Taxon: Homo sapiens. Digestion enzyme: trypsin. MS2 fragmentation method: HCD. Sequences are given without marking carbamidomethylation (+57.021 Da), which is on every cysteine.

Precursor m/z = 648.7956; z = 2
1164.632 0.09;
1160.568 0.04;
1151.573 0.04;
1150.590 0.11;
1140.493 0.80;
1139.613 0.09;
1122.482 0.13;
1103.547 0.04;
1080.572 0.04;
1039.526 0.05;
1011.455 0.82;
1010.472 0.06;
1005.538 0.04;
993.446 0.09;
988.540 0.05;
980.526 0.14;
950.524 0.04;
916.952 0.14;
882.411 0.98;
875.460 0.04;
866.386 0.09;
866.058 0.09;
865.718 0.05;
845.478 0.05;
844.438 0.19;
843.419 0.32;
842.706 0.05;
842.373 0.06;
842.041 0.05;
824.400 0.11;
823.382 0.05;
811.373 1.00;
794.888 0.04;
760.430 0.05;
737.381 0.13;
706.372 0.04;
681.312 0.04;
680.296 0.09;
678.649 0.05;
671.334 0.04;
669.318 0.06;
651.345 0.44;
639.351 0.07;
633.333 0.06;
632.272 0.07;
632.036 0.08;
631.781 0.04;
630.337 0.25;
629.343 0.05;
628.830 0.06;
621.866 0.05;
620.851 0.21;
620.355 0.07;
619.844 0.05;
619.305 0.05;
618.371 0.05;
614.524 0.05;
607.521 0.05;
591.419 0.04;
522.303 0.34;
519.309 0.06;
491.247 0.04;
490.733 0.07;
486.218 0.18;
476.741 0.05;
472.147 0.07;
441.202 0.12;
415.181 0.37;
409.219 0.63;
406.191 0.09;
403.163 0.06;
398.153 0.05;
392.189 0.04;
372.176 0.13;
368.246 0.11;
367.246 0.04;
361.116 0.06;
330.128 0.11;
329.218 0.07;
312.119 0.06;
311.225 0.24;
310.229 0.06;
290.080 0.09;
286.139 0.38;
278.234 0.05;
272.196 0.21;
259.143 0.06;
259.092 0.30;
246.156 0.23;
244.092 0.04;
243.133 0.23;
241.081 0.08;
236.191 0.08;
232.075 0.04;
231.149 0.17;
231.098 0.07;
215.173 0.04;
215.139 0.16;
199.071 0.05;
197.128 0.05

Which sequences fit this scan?
[Carbamyl]-IEEACEIYAR - firm, 99%

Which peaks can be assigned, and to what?
y2 246.156; y3 409.219; y4 522.303; y5 651.345; y6 811.373; y6^2 406.191; y7 882.411; y8 1011.455; y9 1140.493; b2 286.139; b3 415.181; b4 486.218; b9 1122.482; y3-17 392.189; y5-18 633.333; y8-18 993.446; EI-28 internal 215.139; EE-28 internal 231.098; AC internal 232.075; EE-18 internal 241.081; EI internal 243.133; EE internal 259.092; CE internal 290.080; EEA-18 internal 312.119; EEA internal 330.128; EAC internal 361.116; CEI internal 403.163

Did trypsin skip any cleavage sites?
No.

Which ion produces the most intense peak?
At m/z 811.373: y6, corresponding to the last 6 residues (CEIYAR), charge 1+.

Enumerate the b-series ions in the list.
b2, b3, b4 and b9.